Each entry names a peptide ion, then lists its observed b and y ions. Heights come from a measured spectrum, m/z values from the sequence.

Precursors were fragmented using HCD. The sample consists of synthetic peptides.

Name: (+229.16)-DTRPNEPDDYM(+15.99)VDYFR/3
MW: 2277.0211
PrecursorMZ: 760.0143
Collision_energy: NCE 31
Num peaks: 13
175.119 333 y1
301.677 83 b3++
345.197 500 b1
471.746 416 b6++
485.251 916 y3
577.786 583 b8++
635.299 999 b9++
699.346 83 y5
716.831 166 b10++
897.396 166 b13++
1009.445 166 y7
1124.472 83 y8
1336.551 83 y10

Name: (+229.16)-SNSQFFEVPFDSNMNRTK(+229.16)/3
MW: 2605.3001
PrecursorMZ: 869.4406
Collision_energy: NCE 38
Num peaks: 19
317.202 200 b1
376.276 380 y1
431.245 150 b2
439.758 70 y5++
477.323 170 y2
518.277 190 b3
540.295 999 y7++
646.336 679 b4
719.869 490 y10++
747.467 100 y4
769.403 200 y11++
793.404 579 b5
907.459 100 y13++
940.473 170 b6
1069.515 579 b7
1079.583 160 y7
1168.584 280 b8
1194.610 90 y8
1438.731 330 y10

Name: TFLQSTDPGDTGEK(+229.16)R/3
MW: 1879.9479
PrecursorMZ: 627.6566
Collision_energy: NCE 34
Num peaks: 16
175.119 70 y1
249.123 220 b2
266.692 20 y2++
362.207 30 b3
410.248 170 y5++
467.761 10 y6++
496.272 10 y7++
532.377 30 y2
544.799 999 y8++
602.312 50 y9++
652.836 80 y10++
696.352 270 y11++
760.381 100 y12++
816.923 80 y13++
819.489 20 y5
1088.590 20 y8

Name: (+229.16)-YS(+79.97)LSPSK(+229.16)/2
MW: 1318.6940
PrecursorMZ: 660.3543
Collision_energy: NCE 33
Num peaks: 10
376.276 300 y1
393.234 529 b1
463.308 60 y2
560.232 70 b2
560.361 999 y3
647.393 490 y4
673.316 10 b3
760.348 40 b4
760.477 250 y5
927.475 20 y6

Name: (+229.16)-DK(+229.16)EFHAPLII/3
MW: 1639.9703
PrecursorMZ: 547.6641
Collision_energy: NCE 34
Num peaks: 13
132.102 30 y1
245.186 60 y2
345.197 20 b1
416.252 60 b3++
455.323 30 y4
489.787 260 b4++
558.316 659 b5++
593.835 999 b6++
642.361 100 b7++
698.903 200 b8++
755.445 10 b9++
831.498 10 b3
978.566 10 b4

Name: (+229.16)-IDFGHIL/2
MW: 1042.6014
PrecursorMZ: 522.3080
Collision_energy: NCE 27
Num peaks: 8
245.186 60 y2
382.245 10 y3
400.219 999 b5++
456.761 330 b6++
458.281 70 b2
586.335 20 y5
662.371 120 b4
799.430 150 b5

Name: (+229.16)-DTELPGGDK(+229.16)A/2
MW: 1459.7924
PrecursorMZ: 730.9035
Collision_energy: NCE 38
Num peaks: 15
345.197 559 b1
446.245 200 b2
447.313 599 y2
562.340 40 y3
575.287 999 b3
676.383 80 y5
686.380 40 b9++
688.371 360 b4
773.435 629 y6
785.424 20 b5
842.446 30 b6
886.520 90 y7
899.467 20 b7
1014.494 110 b8
1116.610 40 y9

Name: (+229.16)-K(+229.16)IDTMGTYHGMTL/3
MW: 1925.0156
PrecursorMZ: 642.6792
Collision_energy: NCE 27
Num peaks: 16
132.102 30 y1
233.150 272 y2
294.218 30 b1++
350.760 30 b2++
408.273 515 b3++
524.317 61 b5++
552.828 61 b6++
558.270 151 y5
603.352 454 b7++
684.883 999 b8++
753.413 333 b9++
781.924 212 b10++
847.444 30 b11++
897.968 30 b12++
1111.491 30 y10
1368.760 30 b8

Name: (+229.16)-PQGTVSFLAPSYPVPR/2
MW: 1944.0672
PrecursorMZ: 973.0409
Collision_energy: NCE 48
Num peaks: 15
175.119 786 y1
272.172 999 y2
327.223 65 b1
371.240 33 y3
455.282 508 b2
468.293 360 y4
512.303 360 b3
613.351 508 b4
631.356 197 y5
712.419 360 b5
799.451 491 b6
815.441 147 y7
946.520 229 b7
1059.604 115 b8
1130.641 49 b9

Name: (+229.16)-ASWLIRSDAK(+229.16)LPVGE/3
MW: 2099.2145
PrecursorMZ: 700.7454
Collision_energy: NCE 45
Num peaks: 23
148.060 170 y1
205.082 220 y2
301.207 539 b1
304.150 160 y3
388.239 739 b2
401.203 460 y4
478.798 130 b6++
514.287 80 y5
522.314 60 b7++
574.319 999 b3
579.827 609 b8++
615.346 130 b9++
650.875 20 y10++
687.403 939 b4
707.417 30 y11++
763.959 40 y12++
793.975 50 b10++
800.487 230 b5
871.545 30 y6
942.582 50 y7
1144.641 20 y9
1158.647 90 b8
1229.684 80 b9

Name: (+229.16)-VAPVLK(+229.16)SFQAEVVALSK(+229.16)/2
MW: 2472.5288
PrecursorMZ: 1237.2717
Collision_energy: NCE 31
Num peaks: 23
329.239 200 b1
376.276 649 y1
400.276 460 b2
463.308 390 y2
576.392 250 y3
596.397 220 b4
647.429 330 y4
709.481 190 b5
746.497 110 y5
845.566 160 y6
914.061 230 b13++
939.577 110 y13++
949.579 320 b14++
1006.121 280 b15++
1037.637 999 y15++
1045.646 110 y8
1049.637 200 b16++
1066.739 260 b6
1073.156 819 y16++
1173.704 200 y9
1407.804 260 y11
1428.898 100 b9
1728.046 160 b12

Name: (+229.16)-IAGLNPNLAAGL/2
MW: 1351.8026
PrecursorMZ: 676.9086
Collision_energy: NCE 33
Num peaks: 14
132.102 30 y1
189.123 110 y2
260.160 50 y3
331.198 40 y4
343.254 30 b1
414.291 20 b2
444.282 10 y5
471.313 40 b3
584.397 160 b4
655.377 30 y7
698.440 999 b5
909.536 250 b7
1022.620 80 b8
1093.657 50 b9

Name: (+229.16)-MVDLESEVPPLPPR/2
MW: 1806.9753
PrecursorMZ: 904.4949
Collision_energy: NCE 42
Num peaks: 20
175.119 350 y1
272.172 110 y2
361.211 779 b1
369.224 529 y3
460.279 250 b2
482.309 30 y4
575.306 999 b3
579.361 100 y5
676.414 569 y6
688.390 210 b4
775.482 220 y7
817.433 320 b5
904.465 310 b6
991.557 170 y9
1033.507 440 b7
1120.600 60 y10
1132.576 150 b8
1233.684 200 y11
1348.711 50 y12
1447.779 40 y13